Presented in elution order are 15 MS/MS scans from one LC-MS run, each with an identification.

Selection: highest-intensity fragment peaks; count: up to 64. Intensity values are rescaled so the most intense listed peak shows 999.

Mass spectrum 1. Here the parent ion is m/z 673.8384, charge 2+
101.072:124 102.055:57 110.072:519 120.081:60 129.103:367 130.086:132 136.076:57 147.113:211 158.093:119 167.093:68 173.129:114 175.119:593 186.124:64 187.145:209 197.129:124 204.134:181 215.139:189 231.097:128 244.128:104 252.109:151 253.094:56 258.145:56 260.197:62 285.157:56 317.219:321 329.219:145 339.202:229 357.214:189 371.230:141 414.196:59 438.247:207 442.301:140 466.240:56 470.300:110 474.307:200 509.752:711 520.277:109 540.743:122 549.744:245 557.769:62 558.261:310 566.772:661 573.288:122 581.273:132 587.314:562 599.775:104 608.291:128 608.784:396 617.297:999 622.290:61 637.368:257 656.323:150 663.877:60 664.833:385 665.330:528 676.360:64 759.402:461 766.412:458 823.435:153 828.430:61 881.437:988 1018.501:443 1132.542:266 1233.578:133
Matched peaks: 175.12 y(1) +R; 474.31 y(4) +SLV; 637.37 y(5) +Y; 766.41 y(6) +E; 881.44 y(7) +D; 1018.50 y(8) +H; 509.75 y(8) 2+; 1132.54 y(9) +N; 566.77 y(9) 2+; 1233.58 y(10) +T; 617.30 y(10) 2+; 215.14 b(2) +IT; 466.24 b(4) +NH; 581.27 b(5) +D; 158.09 y(1)-NH3; 557.77 y(9)-H2O 2+; 558.26 y(9)-NH3 2+; 608.29 y(10)-H2O 2+; 608.78 y(10)-NH3 2+; 197.13 b(2)-H2O; 187.15 a(2); 438.25 a(4); 664.83 p-H2O 2+; 665.33 p-NH3 2+; 252.11 NH internal; 253.09 HD internal; 102.06 imm E; 110.07 imm H; 136.08 imm Y
Match: ITNHDEYSLVR
Confidence in the match: very strong, 99%
Precursor error: -0.3 ppm; Bonds covered: 8 of 10; Source protein: Talin-1 (TLN1, Q9Y490)

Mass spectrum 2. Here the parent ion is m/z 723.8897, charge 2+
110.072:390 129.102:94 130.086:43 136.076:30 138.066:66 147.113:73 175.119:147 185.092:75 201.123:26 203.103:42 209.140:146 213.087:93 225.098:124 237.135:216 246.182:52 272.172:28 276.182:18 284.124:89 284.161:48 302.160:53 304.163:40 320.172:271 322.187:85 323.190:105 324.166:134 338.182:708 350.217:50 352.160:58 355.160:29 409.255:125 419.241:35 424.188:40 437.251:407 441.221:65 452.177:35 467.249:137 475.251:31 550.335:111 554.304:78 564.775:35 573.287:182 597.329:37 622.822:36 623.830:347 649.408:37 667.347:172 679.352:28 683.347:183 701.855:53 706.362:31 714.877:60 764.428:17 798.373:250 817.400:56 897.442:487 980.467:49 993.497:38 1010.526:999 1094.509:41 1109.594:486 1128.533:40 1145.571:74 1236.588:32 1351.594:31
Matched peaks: 175.12 y(1) +R; 304.16 y(2) +E; 441.22 y(3) +H; 554.30 y(4) +I; 683.35 y(5) +E; 798.37 y(6) +D; 897.44 y(7) +V; 1010.53 y(8) +I; 1109.59 y(9) +V; 623.83 y(10) 2+ +H; 667.35 y(11) 2+ +S; 201.12 b(2) +IS; 338.18 b(3) +H; 437.25 b(4) +V; 550.34 b(5) +I; 649.41 b(6) +V; 764.43 b(7) +D; 993.50 y(8)-NH3; 320.17 b(3)-H2O; 419.24 b(4)-H2O; 409.26 a(4); 714.88 p-H2O 2+; 209.14 HV-CO internal; 225.10 SH internal; 237.14 HV internal; 324.17 SHV internal; 350.22 HVI internal; 110.07 imm H
Match: ISHVIVDEIHER
Confidence in the match: very strong, 99%
Precursor error: +1.5 ppm; Bonds covered: 11 of 11; Source protein: ATP-dependent RNA helicase A (DHX9, Q08211)

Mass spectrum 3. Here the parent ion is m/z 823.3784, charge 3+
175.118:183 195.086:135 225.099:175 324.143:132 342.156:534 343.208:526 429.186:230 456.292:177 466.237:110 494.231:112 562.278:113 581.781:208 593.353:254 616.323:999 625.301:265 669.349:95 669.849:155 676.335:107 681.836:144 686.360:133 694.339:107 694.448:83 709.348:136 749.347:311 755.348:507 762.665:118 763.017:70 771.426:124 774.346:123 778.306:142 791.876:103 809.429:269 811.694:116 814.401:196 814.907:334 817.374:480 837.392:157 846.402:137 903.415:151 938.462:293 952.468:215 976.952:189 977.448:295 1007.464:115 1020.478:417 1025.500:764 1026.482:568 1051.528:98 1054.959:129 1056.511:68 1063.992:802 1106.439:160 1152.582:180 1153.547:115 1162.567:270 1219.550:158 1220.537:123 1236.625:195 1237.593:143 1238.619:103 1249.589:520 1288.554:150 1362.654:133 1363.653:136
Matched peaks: 175.12 y(1) +R; 343.21 y(3) +PA; 456.29 y(4) +L; 593.35 y(5) +H; 809.43 y(7) +SE; 938.46 y(8) +E; 1025.50 y(9) +S; 1162.57 y(10) +H; 581.78 y(10) 2+; 1249.59 y(11) +S; 625.30 y(11) 2+; 1362.65 y(12) +I; 681.84 y(12) 2+; 903.42 y(16) 2+; 976.95 y(17) 2+ +F; 1020.48 y(18) 2+ +S; 1063.99 y(19) 2+ +S; 755.35 y(20) 3+ +H; 342.16 b(3) +FGH; 429.19 b(4) +S; 778.31 b(7) +SFD; 1106.44 b(10) +QAE; 1219.55 b(11) +I; 837.39 y(15)-NH3 2+; 324.14 b(3)-H2O; 1288.55 b(12)-H2O; 1054.96 b(19)-NH3 2+; 817.37 p-H2O 3+; 195.09 GH internal; 225.10 HS internal; 977.45 y(17) 2+ isotope; 1363.65 y(12) isotope
Match: FGHSSFDQAEISHSESEHLPAR
Confidence in the match: very strong, 99%
Precursor error: -0.8 ppm; Bonds covered: 16 of 21; Source protein: Large subunit GTPase 1 homolog (LSG1, Q9H089)
Looks chimeric with: LDAGHTVYQVSQAEK, 2+, precursor 823.41. Ions: 494.23 b(5); 562.28 y(5); 952.47 y(8); 1152.58 y(10)

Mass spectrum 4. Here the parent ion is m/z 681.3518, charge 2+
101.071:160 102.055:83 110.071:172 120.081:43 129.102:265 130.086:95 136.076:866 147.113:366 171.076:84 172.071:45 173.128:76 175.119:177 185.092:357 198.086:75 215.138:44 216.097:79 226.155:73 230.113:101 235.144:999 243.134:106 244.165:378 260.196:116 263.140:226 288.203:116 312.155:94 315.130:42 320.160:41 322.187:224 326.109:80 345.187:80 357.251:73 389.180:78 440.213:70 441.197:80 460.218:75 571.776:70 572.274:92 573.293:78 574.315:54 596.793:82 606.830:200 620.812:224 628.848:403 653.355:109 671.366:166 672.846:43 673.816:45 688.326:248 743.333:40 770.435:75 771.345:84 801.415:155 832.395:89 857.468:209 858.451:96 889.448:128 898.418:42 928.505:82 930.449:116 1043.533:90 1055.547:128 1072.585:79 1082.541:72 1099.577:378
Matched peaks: 147.11 y(1) +K; 244.17 y(2) +P; 357.25 y(3) +I; 671.37 y(6) +AQD; 770.44 y(7) +V; 857.47 y(8) +S; 928.51 y(9) +A; 1099.58 y(11) +GN; 263.14 b(2) +YV; 320.16 b(3) +G; 129.10 y(1)-H2O; 130.09 y(1)-NH3; 226.16 y(2)-H2O; 653.36 y(6)-H2O; 1082.54 y(11)-NH3; 235.14 a(2); 672.85 p-NH3 2+; 172.07 GN internal; 315.13 AQD internal; 101.07 imm Q; 136.08 imm Y
Match: YVGNASVAQDIPK
Confidence in the match: strong, 90%
Precursor error: -7.1 ppm; Bonds covered: 9 of 12; Source protein: Dual specificity protein phosphatase 3 (DUSP3, P51452)

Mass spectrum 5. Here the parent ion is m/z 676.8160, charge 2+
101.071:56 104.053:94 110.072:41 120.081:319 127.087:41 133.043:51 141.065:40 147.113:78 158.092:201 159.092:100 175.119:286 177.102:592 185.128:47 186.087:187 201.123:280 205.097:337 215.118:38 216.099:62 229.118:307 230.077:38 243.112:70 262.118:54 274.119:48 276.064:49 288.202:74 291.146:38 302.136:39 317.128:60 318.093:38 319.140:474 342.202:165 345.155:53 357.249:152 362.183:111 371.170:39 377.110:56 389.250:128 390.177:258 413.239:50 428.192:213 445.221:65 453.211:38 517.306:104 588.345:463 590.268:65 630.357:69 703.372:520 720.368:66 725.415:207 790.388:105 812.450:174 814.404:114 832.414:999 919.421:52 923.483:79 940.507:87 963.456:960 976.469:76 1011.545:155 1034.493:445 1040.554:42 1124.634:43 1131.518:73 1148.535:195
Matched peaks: 175.12 y(1) +R; 288.20 y(2) +L; 389.25 y(3) +T; 517.31 y(4) +Q; 588.35 y(5) +A; 703.37 y(6) +D; 832.41 y(7) +E; 963.46 y(8) +M; 1034.49 y(9) +A; 1148.54 y(10) +N; 205.10 b(2) +GF; 319.14 b(3) +N; 390.18 b(4) +A; 158.09 y(1)-NH3; 814.40 y(7)-H2O; 1131.52 y(10)-NH3; 177.10 a(2); 291.15 a(3); 362.18 a(4); 186.09 NA internal; 262.12 FN internal; 317.13 NAM internal; 101.07 imm Q; 104.05 imm M; 120.08 imm F
Match: GFNAMEDAQTLR
Confidence in the match: very strong, 99%
Precursor error: -1.2 ppm; Bonds covered: 10 of 11; Source protein: Annexin A4 (ANXA4, P09525)
Looks chimeric with: C[+57.0215]DTWC[+57.0215]IEAAAR, 2+, precursor 676.79. Ions: 276.06 b(2); 377.11 b(3); 630.36 y(6); 790.39 y(7); 976.47 y(8)

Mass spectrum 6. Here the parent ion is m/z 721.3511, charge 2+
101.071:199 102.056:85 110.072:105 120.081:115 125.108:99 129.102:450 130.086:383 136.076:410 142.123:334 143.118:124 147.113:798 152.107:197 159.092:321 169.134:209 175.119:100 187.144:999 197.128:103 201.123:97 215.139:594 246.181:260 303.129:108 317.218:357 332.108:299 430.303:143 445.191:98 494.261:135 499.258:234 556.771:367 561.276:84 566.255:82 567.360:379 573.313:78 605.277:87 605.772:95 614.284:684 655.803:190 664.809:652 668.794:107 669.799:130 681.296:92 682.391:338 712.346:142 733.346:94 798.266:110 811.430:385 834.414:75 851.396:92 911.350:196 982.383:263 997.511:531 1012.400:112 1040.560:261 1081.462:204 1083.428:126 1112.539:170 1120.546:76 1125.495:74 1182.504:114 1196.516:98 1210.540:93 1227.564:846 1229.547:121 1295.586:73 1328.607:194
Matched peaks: 147.11 y(1) +K; 246.18 y(2) +V; 317.22 y(3) +A; 430.30 y(4) +L; 567.36 y(5) +H; 682.39 y(6) +D; 811.43 y(7) +E; 997.51 y(8) +W; 499.26 y(8) 2+; 1112.54 y(9) +D; 556.77 y(9) 2+; 1227.56 y(10) +N[+0.9840]; 614.28 y(10) 2+; 1328.61 y(11) +T; 664.81 y(11) 2+; 215.14 b(2) +LT; 445.19 b(4) +N[+0.9840]D; 1012.40 b(8); 1196.52 b(10) +LA; 1295.59 b(11) +V; 129.10 y(1)-H2O; 130.09 y(1)-NH3; 1210.54 y(10)-NH3; 605.28 y(10)-H2O 2+; 605.77 y(10)-NH3 2+; 655.80 y(11)-H2O 2+; 197.13 b(2)-H2O; 187.14 a(2); 712.35 p-H2O 2+; 332.11 TN[+0.9840]D internal; 102.06 imm E; 110.07 imm H; 159.09 imm W
Match: LTN[+0.9840]DWEDHLAVK
Confidence in the match: very strong, 99%
Precursor error: -0.6 ppm; Bonds covered: 11 of 11

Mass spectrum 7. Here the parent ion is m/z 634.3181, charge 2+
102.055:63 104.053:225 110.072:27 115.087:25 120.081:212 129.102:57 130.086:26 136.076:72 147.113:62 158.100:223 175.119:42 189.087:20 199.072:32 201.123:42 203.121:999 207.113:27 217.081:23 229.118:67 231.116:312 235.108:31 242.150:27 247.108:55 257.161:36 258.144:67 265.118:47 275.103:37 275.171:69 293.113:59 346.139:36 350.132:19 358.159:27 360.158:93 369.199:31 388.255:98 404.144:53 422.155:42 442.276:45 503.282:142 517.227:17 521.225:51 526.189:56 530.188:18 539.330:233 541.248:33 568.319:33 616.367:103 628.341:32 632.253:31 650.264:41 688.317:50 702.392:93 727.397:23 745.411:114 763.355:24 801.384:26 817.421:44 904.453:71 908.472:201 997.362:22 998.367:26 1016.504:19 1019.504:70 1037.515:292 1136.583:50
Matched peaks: 147.11 y(1) +K; 275.17 y(2) +Q; 388.26 y(3) +L; 503.28 y(4) +D; 616.37 y(5) +I; 745.41 y(6) +E; 908.47 y(7) +Y; 1037.52 y(8) +E; 1136.58 y(9) +V; 231.12 b(2) +MV; 360.16 b(3) +E; 129.10 y(1)-H2O; 130.09 y(1)-NH3; 257.16 y(2)-H2O; 258.14 y(2)-NH3; 727.40 y(6)-H2O; 1019.50 y(8)-H2O; 203.12 a(2); 201.12 VE-CO internal; 229.12 VE internal; 242.15 LQ internal; 265.12 EY-CO internal; 275.10 EY-H2O internal; 293.11 EY internal; 358.16 EID internal; 404.14 EYE-H2O internal; 422.16 EYE internal; 521.23 VEYE internal; 102.06 imm E; 104.05 imm M; 136.08 imm Y
Match: MVEYEIDLQK
Confidence in the match: very strong, 99%
Precursor error: +4.0 ppm; Bonds covered: 9 of 9; Source protein: Poly [ADP-ribose] polymerase 1 (PARP1, P09874)
Looks chimeric with: ESFSDYPPLGR, 2+, precursor 634.30. Ions: 175.12 y(1); 217.08 b(2); 442.28 y(4); 539.33 y(5); 702.39 y(6); 817.42 y(7); 904.45 y(8)

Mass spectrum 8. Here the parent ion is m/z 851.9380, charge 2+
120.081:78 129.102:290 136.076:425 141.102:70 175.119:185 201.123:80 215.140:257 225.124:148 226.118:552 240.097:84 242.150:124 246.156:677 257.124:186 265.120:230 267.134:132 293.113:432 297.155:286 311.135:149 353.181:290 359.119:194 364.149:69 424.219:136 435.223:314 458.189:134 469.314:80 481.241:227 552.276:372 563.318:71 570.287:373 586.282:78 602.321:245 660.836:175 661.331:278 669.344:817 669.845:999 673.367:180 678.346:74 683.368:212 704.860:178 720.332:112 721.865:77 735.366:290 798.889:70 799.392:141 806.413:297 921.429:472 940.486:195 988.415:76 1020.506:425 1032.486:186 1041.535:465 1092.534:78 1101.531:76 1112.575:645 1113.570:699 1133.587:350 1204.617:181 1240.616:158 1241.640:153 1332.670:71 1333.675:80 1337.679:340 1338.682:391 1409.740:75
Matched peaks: 267.13 y(2) +TF; 435.22 y(4) +PA; 563.32 y(5) +K; 678.35 y(6) +D; 735.37 y(7) +G; 806.41 y(8) +A; 921.43 y(9) +D; 1020.51 y(10) +V; 1133.59 y(11) +L; 1204.62 y(12) +A; 1332.67 y(13) +Q; 570.29 b(5); 683.37 b(6) +L; 721.87 y(14)-H2O 2+; 225.12 b(2)-H2O; 353.18 b(3)-H2O; 481.24 b(4)-H2O; 552.28 b(5)-H2O; 215.14 a(2); 359.12 DAGD internal; 120.08 imm F; 1333.68 y(13) isotope
Match: EIQQALVDAGDKPATF
Confidence in the match: very strong, 99%
Precursor error: +2.4 ppm; Bonds covered: 11 of 15; Source protein: Ufm1-specific protease 2 (UFSP2, Q9NUQ7)

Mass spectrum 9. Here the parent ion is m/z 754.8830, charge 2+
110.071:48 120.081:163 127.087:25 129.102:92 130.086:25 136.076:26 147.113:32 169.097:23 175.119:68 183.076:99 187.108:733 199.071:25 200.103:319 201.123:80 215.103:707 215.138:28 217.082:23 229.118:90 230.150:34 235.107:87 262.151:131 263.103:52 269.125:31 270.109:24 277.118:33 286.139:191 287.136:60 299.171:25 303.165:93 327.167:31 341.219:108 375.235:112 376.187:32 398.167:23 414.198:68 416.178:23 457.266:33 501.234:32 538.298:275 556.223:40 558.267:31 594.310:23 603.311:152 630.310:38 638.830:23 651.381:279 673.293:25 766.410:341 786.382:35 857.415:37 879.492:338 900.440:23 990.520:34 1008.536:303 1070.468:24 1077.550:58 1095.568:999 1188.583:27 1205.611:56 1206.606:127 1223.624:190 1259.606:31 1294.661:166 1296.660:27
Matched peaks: 175.12 y(1) +R; 262.15 y(2) +S; 375.24 y(3) +L; 538.30 y(4) +Y; 651.38 y(5) +I; 766.41 y(6) +D; 879.49 y(7) +L; 1008.54 y(8) +E; 1095.57 y(9) +S; 1223.62 y(10) +Q; 1294.66 y(11) +A; 215.10 b(2) +DV; 286.14 b(3) +A; 414.20 b(4) +Q; 501.23 b(5) +S; 990.52 y(8)-H2O; 1077.55 y(9)-H2O; 1205.61 y(10)-H2O; 1206.61 y(10)-NH3; 603.31 y(10)-H2O 2+; 638.83 y(11)-H2O 2+; 187.11 a(2); 199.07 SE-H2O internal; 200.10 AQ internal; 201.12 LS internal; 217.08 SE internal; 229.12 LD internal; 269.13 AQS-H2O internal; 287.14 AQS internal; 299.17 VAQ internal; 416.18 AQSE internal; 136.08 imm Y
Match: DVAQSELDIYLSR
Confidence in the match: very strong, 99%
Precursor error: -0.3 ppm; Bonds covered: 11 of 12; Source protein: Structural maintenance of chromosomes protein 4 (SMC4, Q9NTJ3)

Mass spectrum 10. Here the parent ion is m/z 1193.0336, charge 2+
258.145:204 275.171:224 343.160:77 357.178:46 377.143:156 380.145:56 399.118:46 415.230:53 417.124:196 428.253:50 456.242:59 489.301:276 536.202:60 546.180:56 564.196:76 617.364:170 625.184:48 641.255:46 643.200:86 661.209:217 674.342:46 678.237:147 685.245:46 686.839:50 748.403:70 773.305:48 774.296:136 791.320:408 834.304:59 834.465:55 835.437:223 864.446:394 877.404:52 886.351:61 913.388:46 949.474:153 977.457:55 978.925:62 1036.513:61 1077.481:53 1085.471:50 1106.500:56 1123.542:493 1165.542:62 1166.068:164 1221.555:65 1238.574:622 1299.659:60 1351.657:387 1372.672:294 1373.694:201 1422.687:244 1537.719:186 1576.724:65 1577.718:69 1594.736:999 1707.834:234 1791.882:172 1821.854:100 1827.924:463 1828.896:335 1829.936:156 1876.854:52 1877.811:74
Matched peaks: 275.17 y(2) +QK; 489.30 y(4) +TI; 617.36 y(5) +Q; 748.40 y(6) +M; 835.44 y(7) +S; 949.47 y(8) +N; 1036.51 y(9) +S; 1123.54 y(10) +S; 1238.57 y(11) +D; 1351.66 y(12) +L; 1422.69 y(13) +A; 1537.72 y(14) +D; 1594.74 y(15) +G; 1707.83 y(16) +L; 1821.85 y(17) +N; 417.12 b(4); 564.20 b(5) +F; 678.24 b(6) +N; 791.32 b(7) +L; 258.15 y(2)-NH3; 1106.50 y(10)-NH3; 1221.56 y(11)-NH3; 1576.72 y(15)-H2O; 1577.72 y(15)-NH3; 399.12 b(4)-H2O; 546.18 b(5)-H2O; 661.21 b(6)-NH3; 773.31 b(7)-H2O; 774.30 b(7)-NH3; 536.20 a(5); 357.18 LGDA internal; 377.14 DFN internal
Match: DGEDFNLGDALDSSNSMQTIQK
Confidence in the match: very strong, 99%
Precursor error: +3.7 ppm; Bonds covered: 16 of 21; Source protein: Keratin, type I cytoskeletal 18 (KRT18, P05783)

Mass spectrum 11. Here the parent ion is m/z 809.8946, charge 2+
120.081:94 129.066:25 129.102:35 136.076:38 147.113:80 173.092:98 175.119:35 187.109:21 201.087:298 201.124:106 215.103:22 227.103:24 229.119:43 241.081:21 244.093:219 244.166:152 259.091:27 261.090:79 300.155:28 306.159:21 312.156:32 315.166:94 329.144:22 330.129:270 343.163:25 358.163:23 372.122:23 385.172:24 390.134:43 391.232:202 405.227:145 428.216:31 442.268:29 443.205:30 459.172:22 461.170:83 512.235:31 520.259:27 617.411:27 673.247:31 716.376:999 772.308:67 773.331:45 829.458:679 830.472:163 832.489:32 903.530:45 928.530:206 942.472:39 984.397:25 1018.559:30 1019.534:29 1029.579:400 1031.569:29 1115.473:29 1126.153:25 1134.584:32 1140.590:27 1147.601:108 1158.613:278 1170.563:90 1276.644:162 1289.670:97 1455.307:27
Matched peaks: 175.12 y(1) +R; 306.16 y(2) +M; 405.23 y(3) +V; 520.26 y(4) +D; 716.38 y(6) +PV; 829.46 y(7) +I; 928.53 y(8) +V; 1029.58 y(9) +T; 1158.61 y(10) +E; 1289.67 y(11) +M; 201.09 b(2) +AE; 330.13 b(3) +E; 461.17 b(4) +M; 673.25 b(6)-H2O; 173.09 a(2); 187.11 VD-CO internal; 201.12 TV internal; 215.10 VD internal; 241.08 EE-H2O internal; 259.09 EE internal; 261.09 EM internal; 312.16 PVD internal; 372.12 EEM-H2O internal; 390.13 EEM internal
Match: AEEMETVIPVDVMR
Confidence in the match: very strong, 99%
Precursor error: +0.3 ppm; Bonds covered: 11 of 13; Source protein: Parkinson disease protein 7 (PARK7, Q99497)

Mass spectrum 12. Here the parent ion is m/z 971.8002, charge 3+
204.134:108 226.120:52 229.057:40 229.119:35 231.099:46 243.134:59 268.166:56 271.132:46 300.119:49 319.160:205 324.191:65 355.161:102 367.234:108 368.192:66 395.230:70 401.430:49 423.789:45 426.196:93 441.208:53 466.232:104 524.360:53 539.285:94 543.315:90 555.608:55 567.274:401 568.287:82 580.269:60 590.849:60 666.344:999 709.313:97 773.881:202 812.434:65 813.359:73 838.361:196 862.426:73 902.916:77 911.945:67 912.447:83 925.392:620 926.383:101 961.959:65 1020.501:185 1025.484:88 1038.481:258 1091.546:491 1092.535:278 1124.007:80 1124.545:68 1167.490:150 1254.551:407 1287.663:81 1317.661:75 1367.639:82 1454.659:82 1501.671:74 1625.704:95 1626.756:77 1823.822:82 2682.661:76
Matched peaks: 204.13 y(2) +GK; 319.16 y(3) +D; 466.23 y(4) +F; 580.27 y(5) +N; 709.31 y(6) +E; 355.16 y(6) 2+; 838.36 y(7) +E; 925.39 y(8) +S; 1038.48 y(9) +L; 1254.55 y(11) +SE; 1367.64 y(12) +L; 1454.66 y(13) +S; 1625.70 y(15) +GN; 813.36 y(15) 2+; 1124.01 y(21) 2+; 300.12 b(3) +SPD; 567.27 b(6) +PGI; 666.34 b(7) +V; 1020.50 b(10) +PQE; 1091.55 b(11) +A; 1287.66 b(13) +PV; 902.92 y(17)-NH3 2+; 539.29 a(6); 226.12 PQ internal; 243.13 EL internal; 268.17 PGI internal; 367.23 PGIV internal; 368.19 PVGN internal; 426.20 PQEA internal
Match: SPDPGIVPQEAPVGNSLSELSEENFDGK as its M+1 isotope
Confidence in the match: strong, 90%
Bonds covered: 17 of 27; Source protein: Protein transport protein Sec16A (SEC16A, O15027)

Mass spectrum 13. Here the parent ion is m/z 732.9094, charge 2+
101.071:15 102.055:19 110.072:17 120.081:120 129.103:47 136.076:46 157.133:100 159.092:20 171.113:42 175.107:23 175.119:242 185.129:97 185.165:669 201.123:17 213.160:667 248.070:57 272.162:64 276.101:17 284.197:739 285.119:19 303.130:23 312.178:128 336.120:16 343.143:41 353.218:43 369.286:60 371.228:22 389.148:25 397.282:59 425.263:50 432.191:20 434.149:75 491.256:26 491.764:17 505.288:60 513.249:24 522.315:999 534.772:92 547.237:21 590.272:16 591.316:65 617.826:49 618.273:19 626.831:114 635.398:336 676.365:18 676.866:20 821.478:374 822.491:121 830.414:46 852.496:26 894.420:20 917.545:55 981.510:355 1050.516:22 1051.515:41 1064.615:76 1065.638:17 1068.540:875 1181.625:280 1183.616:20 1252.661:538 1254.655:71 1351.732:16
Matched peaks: 175.12 y(1) +R; 312.18 y(2) +H; 425.26 y(3) +L; 522.32 y(4) +P; 635.40 y(5) +L; 821.48 y(6) +W; 981.51 y(7) +C[+57.0215]; 491.26 y(7) 2+; 1068.54 y(8) +S; 534.77 y(8) 2+; 1181.63 y(9) +L; 591.32 y(9) 2+; 1252.66 y(10) +A; 626.83 y(10) 2+; 1351.73 y(11) +V; 676.37 y(11) 2+; 213.16 b(2) +IV; 284.20 b(3) +A; 397.28 b(4) +L; 505.29 y(4)-NH3; 1051.52 y(8)-NH3; 617.83 y(10)-H2O 2+; 185.17 a(2); 369.29 a(4); 157.13 AL-CO internal; 171.11 VA internal; 185.13 AL internal; 201.12 LS internal; 248.07 SC[+57.0215] internal; 272.16 ALS internal; 371.23 VALS internal; 432.19 ALSC[+57.0215] internal; 434.15 SC[+57.0215]W internal; 547.24 LSC[+57.0215]W internal; 110.07 imm H; 159.09 imm W; 676.87 y(11) 2+ isotope
Match: IVALSC[+57.0215]WLPLHR
Confidence in the match: very strong, 99%
Precursor error: -2.0 ppm; Bonds covered: 11 of 11; Source protein: Acyl-protein thioesterase 2 (LYPLA2, O95372)

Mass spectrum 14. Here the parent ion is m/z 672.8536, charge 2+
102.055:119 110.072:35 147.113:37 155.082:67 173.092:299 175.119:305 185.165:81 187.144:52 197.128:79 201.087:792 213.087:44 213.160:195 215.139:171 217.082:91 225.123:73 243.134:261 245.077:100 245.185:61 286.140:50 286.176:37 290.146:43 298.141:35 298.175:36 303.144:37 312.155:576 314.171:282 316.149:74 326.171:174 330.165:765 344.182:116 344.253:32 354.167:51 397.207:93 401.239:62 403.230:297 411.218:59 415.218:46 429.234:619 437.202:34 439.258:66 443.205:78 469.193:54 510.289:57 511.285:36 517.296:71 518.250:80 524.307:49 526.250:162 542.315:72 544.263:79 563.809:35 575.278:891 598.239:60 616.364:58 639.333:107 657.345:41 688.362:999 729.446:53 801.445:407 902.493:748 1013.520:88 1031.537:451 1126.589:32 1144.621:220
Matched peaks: 175.12 y(1) +R; 290.15 y(2) +D; 403.23 y(3) +I; 575.28 y(5) +GD; 688.36 y(6) +L; 801.45 y(7) +I; 902.49 y(8) +T; 1031.54 y(9) +E; 1144.62 y(10) +L; 201.09 b(2) +AE; 314.17 b(3) +L; 544.26 b(5) +ET; 657.35 b(6) +I; 1013.52 y(9)-H2O; 563.81 y(10)-H2O 2+; 526.25 b(5)-H2O; 639.33 b(6)-H2O; 173.09 a(2); 286.18 a(3); 187.14 TI-CO internal; 197.13 TI-H2O internal; 215.14 TI internal; 225.12 EL-H2O internal; 243.13 EL internal; 286.14 LGD internal; 326.17 LET-H2O internal; 344.18 LET internal; 102.06 imm E
Match: AELETILGDIDR
Confidence in the match: very strong, 99%
Precursor error: -0.5 ppm; Bonds covered: 9 of 11; Source protein: Crooked neck-like protein 1 (CRNKL1, Q9BZJ0)

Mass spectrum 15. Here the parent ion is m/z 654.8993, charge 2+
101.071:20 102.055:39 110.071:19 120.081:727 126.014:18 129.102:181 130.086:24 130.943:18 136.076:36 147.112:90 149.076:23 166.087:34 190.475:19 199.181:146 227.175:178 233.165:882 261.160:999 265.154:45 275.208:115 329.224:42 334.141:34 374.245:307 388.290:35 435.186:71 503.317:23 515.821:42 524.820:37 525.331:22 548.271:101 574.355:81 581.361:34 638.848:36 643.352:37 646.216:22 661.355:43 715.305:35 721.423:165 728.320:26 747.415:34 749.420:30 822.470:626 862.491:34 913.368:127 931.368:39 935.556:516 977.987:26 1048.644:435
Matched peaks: 147.11 y(1) +K; 275.21 y(2) +K; 388.29 y(3) +L; 503.32 y(4) +D; 574.36 y(5) +A; 721.42 y(6) +F; 822.47 y(7) +T; 935.56 y(8) +L; 1048.64 y(9) +L; 524.82 y(9) 2+; 581.36 y(10) 2+ +L; 261.16 b(2) +FL; 374.25 b(3) +L; 129.10 y(1)-H2O; 130.09 y(1)-NH3; 515.82 y(9)-H2O 2+; 233.17 a(2); 199.18 LL-CO internal; 227.18 LL internal; 334.14 FAD internal; 435.19 TFAD internal; 120.08 imm F
Match: FLLLTFADLKK
Confidence in the match: very strong, 99%
Precursor error: -1.0 ppm; Bonds covered: 10 of 10; Source protein: Ubiquitin-like modifier-activating enzyme ATG7 (ATG7, O95352)

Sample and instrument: Derived from Homo sapiens. Sample details: run type: fraction series; strain: Hep3B; material: cells; health: hepatocellular carcinoma; method: Q Exactive, data-dependent LC-MS/MS; fraction: fraction 24. The fragmentation method was HCD.